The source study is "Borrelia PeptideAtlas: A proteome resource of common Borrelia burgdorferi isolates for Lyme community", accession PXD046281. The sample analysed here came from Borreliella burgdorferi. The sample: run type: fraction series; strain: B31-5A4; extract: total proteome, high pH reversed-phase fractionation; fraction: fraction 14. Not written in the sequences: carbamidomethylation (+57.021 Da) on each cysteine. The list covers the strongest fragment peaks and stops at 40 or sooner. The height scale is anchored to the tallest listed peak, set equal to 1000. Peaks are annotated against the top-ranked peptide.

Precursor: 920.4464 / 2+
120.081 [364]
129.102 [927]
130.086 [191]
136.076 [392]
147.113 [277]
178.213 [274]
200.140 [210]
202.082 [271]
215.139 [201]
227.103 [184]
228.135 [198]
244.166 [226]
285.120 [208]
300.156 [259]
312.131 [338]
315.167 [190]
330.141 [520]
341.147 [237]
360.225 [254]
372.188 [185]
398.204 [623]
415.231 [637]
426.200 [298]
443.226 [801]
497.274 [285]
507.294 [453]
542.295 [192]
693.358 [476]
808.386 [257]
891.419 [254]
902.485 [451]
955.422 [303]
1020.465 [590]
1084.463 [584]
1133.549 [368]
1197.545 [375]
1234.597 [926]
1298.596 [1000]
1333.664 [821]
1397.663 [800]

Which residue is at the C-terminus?
Residue: lysine (K).

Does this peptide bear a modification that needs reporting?
Yes, modified as follows: oxidation on M10.

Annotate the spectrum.
y(1) +K 147.113 | y(3) +NV 360.225 | y(4) +F 507.294 | y(6) +GE 693.358 | y(7) +D 808.386 | y(8) +M(+15.99) 955.422 | y(9) +E 1084.463 | y(10) +I 1197.545 | y(11) +T 1298.596 | y(12) +V 1397.663 | b(4) 330.141 | b(5) +I 443.226 | b(6) +V 542.295 | y(1)-H2O 129.102 | y(1)-NH3 130.086 | y(8)-CH4SO 891.419 | y(9)-CH4SO 1020.465 | y(10)-CH4SO 1133.549 | y(11)-CH4SO 1234.597 | y(12)-CH4SO 1333.664 | b(4)-H2O 312.131 | b(5)-NH3 426.200 | a(5) 415.231 | int. NI-CO 200.140 | int. SN 202.082 | int. TI 215.139 | int. NI 228.135 | int. SNI 315.167 | int. GSNI 372.188 | immonium F 120.081

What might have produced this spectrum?
AGSNIVTIEM(+15.99)DGEFNVK, probability 0.99